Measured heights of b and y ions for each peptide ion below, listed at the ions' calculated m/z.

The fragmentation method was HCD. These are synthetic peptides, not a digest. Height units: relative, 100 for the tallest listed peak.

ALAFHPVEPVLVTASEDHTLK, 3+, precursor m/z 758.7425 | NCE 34
	147.1128 12 y1
	185.1284 20 b2
	256.1656 10 b3
	260.1969 3 y2
	361.2445 8 y3
	415.2061 2 y7²⁺
	433.2320 3 b8²⁺
	481.7584 34 b9²⁺
	498.3035 24 y4
	501.2485 3 y9²⁺
	531.2925 8 b10²⁺
	540.2929 40 b5
	613.3304 14 y5
	637.3456 3 b6
	705.3854 2 y13²⁺
	736.4141 10 b7
	829.4050 46 y7
	865.4567 75 b8
	900.4421 42 y8
	962.5094 7 b9
	1001.4898 80 y9
	1061.5779 100 b10
	1100.5582 33 y10
	1174.6619 47 b11
	1213.6423 15 y11
	1273.7303 3 b12
	1409.7634 4 y13

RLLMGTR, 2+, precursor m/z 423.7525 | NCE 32
	175.1190 94 y1
	270.1924 6 b2
	333.1881 11 y3
	383.2765 28 b3
	464.2286 28 y4
	514.3170 33 b4
	571.3384 44 b5
	577.3126 78 y5
	672.3862 33 b6
	690.3967 100 y6

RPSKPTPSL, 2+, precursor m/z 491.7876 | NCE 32
	132.1019 10 y1
	219.1339 19 y2
	254.1611 7 b2
	283.6741 14 b5²⁺
	316.1867 100 y3
	334.1979 10 b6²⁺
	382.7243 10 b7²⁺
	417.2344 37 y4
	426.2403 22 b8²⁺
	469.2881 39 b4
	514.2871 8 y5
	566.3409 8 b5
	667.3886 51 b6
	826.4669 8 y8
	851.4734 5 b8

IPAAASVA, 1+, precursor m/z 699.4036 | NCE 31
	211.1441 29 b2
	282.1812 73 b3
	353.2183 100 b4
	424.2554 48 b5
	511.2875 53 b6
	586.3195 66 y7
	610.3559 31 b7

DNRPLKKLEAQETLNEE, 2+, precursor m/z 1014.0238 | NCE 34
	148.0604 9 y1
	386.1783 100 b3
	391.1460 23 y3
	483.2982 11 b8²⁺
	504.2300 12 y4
	583.3380 12 b10²⁺
	596.3151 48 b5
	647.3673 25 b11²⁺
	711.8886 51 b12²⁺
	724.4100 52 b6
	762.4125 76 b13²⁺
	818.9545 78 b14²⁺
	852.5050 44 b7
	875.9760 38 b15²⁺
	940.4973 30 b16²⁺
	956.5104 22 y16²⁺
	965.5891 25 b8
	1094.6317 34 b9
	1165.6688 17 b10
	1293.7274 17 b11